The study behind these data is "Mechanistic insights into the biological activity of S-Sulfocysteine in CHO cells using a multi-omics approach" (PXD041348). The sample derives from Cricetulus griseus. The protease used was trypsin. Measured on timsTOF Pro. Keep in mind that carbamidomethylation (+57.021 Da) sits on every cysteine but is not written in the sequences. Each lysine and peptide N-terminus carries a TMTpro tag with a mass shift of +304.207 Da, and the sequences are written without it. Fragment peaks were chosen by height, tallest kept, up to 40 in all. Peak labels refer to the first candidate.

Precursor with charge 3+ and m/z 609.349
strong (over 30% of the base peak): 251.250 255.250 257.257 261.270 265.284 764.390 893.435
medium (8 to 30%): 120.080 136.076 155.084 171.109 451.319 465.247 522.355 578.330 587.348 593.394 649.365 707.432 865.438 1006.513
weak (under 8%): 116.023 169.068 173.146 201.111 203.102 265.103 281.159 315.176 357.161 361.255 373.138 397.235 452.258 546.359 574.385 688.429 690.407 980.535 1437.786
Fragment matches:
451.319	y(1) +K
522.355	y(2) +A
593.394	y(3) +A
707.432	y(4) +N
465.247	b(1) +C
578.330	b(2) +L
649.365	b(3) +A
764.390	b(4) +D
893.435	b(5) +E
1006.513	b(6) +L
690.407	y(4)-NH3
865.438	a(5)
Candidates:
1) CLADELINAAK, 0.99
Elemental formula: C67[13C]14H138N16[15N]4O24S | Theoretical neutral mass: 1825.0265 Da | Share of listed intensity explained: 25% | Backbone bonds with an ion: 10 of 10 | Source protein: Small ribosomal subunit protein uS7 (Rps5, A0A061HTF9) | Protein positions: 172-182 | Organism: Cricetulus griseus | Order not fixed by the main ion series: none